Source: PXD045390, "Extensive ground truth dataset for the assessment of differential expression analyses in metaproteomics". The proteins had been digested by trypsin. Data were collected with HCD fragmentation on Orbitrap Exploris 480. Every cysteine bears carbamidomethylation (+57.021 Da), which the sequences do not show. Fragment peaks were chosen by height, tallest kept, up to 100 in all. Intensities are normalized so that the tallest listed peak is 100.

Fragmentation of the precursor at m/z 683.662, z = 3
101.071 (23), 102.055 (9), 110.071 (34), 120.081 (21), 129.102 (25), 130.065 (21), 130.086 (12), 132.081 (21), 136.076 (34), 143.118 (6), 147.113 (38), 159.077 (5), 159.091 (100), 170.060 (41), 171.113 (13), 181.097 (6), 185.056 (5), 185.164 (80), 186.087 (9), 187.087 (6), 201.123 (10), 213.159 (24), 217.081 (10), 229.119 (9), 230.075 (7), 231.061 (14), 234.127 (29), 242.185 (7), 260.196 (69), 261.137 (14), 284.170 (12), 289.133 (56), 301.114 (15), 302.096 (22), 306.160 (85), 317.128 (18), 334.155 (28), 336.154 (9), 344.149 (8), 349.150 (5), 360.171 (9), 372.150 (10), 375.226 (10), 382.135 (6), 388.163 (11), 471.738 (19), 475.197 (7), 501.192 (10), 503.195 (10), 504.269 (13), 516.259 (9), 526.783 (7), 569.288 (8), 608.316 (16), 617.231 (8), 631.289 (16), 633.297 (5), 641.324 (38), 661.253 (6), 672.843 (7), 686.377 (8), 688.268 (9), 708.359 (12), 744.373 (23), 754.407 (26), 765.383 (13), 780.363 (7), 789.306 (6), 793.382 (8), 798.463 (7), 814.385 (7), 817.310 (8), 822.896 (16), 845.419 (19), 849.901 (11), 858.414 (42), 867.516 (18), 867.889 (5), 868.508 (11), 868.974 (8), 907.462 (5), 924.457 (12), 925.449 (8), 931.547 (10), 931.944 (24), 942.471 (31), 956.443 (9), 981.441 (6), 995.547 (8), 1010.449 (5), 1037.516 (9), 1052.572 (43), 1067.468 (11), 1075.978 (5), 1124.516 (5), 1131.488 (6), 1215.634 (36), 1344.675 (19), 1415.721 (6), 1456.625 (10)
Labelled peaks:
159.091: imm. W
306.160: a2
260.196: y2
1052.572: y9
858.414: y15^2
641.324: y5
147.113: y1
1215.634: y10
110.071: imm. H
136.076: imm. Y
334.155: b2
754.407: y6
129.102: y1-H2O
931.944: y16^2
101.071: imm. Q
120.081: imm. F
1344.675: y11
608.316: y10^2
822.896: y14^2
301.114: internal-ADN
765.383: y13^2
504.269: y4
130.086: y1-NH3
708.359: y12^2
849.901: y15-NH3^2
375.226: y3
372.150: internal-ADNA
201.123: internal-DL-CO
102.055: imm. E
186.087: internal-NA
688.268: b6-NH3
229.119: internal-DL
817.310: b7-NH3
995.547: y8
617.231: b5-NH3
814.385: y14-NH3^2
672.843: y11^2
230.075: internal-DN
242.185: y2-H2O
1415.721: y12
382.135: internal-HED
349.150: internal-YGQ
Peptide candidates:
- WFADNAEYGQLLHEDLK (0.99)
Chemical formula: C94H133N23O29
Matched intensity: 54%
Cleavages seen: 15 of 16
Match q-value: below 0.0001
Order not shown by the fragments: Q10-L11
Probably mixed in: VLDDAVGIDHGFMTTIHSYTGDQPTLDTMHK, 5+, precursor 683.92. Ions: b2 213.159, y2 284.170, y4 516.259, y5 631.289, y6 744.373, y7 845.419, y8 942.471